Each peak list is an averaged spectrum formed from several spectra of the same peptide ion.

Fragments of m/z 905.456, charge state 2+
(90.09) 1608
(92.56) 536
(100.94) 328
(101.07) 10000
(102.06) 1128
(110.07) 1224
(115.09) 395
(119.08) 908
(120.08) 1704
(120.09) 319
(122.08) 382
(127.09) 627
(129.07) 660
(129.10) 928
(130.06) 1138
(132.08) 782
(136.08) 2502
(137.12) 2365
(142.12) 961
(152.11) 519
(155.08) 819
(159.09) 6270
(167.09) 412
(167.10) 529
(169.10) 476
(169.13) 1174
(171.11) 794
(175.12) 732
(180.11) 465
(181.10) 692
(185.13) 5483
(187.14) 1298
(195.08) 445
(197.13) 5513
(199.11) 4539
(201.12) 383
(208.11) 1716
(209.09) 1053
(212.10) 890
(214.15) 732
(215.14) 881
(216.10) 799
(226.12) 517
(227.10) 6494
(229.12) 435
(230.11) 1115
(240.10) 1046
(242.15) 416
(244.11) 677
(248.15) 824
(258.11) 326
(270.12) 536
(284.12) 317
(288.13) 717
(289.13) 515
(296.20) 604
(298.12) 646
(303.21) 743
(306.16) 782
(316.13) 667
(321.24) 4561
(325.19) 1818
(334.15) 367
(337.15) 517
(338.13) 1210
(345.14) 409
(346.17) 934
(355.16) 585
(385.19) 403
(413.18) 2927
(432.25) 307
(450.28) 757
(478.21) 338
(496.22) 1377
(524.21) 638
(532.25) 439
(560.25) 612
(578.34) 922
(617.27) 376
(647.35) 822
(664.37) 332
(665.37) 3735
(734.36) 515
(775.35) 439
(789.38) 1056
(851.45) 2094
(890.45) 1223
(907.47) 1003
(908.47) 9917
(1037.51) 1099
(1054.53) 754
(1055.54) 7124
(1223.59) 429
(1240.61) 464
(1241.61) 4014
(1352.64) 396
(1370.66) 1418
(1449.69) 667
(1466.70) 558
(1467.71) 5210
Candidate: LTQPEWFGWSQEK[+8.0142]R[+10.0083], almost certain
PTMs: a heavy SILAC label on K13 and a heavy SILAC label on R14
Formula: C71[13C]12H118N16[15N]6O23
Bonds covered: 12 of 13
Protein: Periplasmic oligopeptide-binding protein OppA (oppA, P23843)
Protein positions: 353-366
Organism: Escherichia coli
Residues whose order the peaks leave open: L1-T2
Fragment ions:
y1 +R[+10.0083]: 185.13
y2 +K[+8.0142]: 321.24
y3 +E: 450.28
y4 +Q: 578.34
y5 +S: 665.37
y6 +W: 851.45
y7 +G: 908.47
y8 +F: 1055.54
y9 +W: 1241.61
y10 +E: 1370.66
y11 +P: 1467.71
y11²⁺: 734.36
b2 +LT: 215.14
y7-H2O: 890.45
y10-H2O: 1352.64
y12-H2O²⁺: 789.38
b2-H2O: 197.13
b3-H2O: 325.19
a2: 187.14
int(PE-CO): 199.11
int(PE-H2O): 209.09
int(TQ-H2O): 212.10
int(SQ): 216.10
int(QP): 226.12
int(PE): 227.10
int(TQ): 230.11
int(QE-H2O): 240.10
int(GW): 244.11
int(QE): 258.11
int(EW-CO): 288.13
int(EW-H2O): 298.12
int(WF-CO): 306.16
int(EW): 316.13
int(WF): 334.15
int(QPE-H2O): 337.15
int(SQE): 345.14
int(QPE): 355.16
int(PEW): 413.18
int(FGWS): 478.21
int(PEWF): 560.25
int(PEWFG): 617.27
immonium Q: 101.07
immonium E: 102.06
immonium F: 120.08
immonium W: 159.09

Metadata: The sample was taken from Escherichia coli. Dissociation method: HCD.